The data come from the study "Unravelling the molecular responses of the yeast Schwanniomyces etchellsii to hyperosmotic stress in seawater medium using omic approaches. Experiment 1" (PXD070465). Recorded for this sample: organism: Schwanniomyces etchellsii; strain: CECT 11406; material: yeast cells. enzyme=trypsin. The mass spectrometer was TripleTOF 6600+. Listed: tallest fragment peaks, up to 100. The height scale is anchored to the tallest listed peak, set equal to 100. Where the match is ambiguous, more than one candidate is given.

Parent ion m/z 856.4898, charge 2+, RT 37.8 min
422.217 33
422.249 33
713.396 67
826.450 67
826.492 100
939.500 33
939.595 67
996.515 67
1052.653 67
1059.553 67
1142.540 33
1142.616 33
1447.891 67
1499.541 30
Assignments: y_6+ (713.396); y_7+ (826.492); y_9+ (1052.653); y_13+ (1447.891)
Putative peptide: YTANPLLLIVDVQPR
P(correct): 90%
Runners-up: n/a
Modified residues: none; Bonds covered: 4 of 14; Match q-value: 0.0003; Order not shown by the fragments: Y1-T2, A3-L6, V10-R15